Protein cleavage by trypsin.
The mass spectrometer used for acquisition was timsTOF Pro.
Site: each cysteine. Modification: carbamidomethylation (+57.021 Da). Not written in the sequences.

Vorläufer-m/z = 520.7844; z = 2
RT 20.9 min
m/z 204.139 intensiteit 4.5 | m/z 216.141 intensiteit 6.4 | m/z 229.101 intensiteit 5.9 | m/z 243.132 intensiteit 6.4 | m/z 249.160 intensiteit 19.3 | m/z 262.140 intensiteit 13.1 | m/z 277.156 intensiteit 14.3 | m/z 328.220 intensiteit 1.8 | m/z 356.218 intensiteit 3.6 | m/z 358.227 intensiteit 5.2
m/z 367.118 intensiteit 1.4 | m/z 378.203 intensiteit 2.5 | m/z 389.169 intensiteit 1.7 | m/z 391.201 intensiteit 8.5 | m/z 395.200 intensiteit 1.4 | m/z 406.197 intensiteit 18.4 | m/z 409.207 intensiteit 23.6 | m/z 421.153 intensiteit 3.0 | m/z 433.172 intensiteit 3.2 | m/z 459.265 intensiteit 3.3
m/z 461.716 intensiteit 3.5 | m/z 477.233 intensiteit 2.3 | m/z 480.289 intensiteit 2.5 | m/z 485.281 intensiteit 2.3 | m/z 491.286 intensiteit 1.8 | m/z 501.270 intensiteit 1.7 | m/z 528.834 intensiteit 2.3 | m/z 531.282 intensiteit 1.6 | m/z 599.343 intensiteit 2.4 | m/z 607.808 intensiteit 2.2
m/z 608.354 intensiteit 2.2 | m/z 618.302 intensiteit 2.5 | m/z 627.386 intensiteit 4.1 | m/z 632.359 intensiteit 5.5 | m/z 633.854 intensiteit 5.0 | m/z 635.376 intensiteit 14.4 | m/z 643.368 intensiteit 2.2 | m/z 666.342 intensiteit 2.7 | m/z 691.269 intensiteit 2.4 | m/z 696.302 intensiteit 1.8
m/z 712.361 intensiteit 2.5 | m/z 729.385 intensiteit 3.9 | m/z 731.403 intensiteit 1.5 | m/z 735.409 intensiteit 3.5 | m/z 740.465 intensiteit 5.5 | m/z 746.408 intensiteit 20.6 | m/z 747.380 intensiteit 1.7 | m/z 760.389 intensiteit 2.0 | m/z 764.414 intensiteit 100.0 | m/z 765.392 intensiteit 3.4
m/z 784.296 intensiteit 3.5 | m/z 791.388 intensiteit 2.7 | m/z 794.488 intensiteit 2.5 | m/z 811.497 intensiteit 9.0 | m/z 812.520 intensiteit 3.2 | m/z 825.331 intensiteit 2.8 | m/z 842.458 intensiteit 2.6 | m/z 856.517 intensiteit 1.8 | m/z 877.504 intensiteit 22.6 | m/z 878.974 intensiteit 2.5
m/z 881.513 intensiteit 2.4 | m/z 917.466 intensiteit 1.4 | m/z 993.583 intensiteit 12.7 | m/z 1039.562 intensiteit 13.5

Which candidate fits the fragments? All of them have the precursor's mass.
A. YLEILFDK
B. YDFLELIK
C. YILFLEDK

It's A: YLEILFDK. The b and y ion matches total 8 for A, 1 for B and 4 for C.

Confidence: 99%
Ions assigned: 243.132: int LE; 249.160: a2; 262.140: y2; 277.156: b2; 356.218: int LEI; 378.203: a3; 391.201: y3-H2O; 406.197: b3; 409.207: y3; 501.270: b4-H2O; 632.359: b5; 635.376: y5; 746.408: y6-H2O; 764.414: y6; 877.504: y7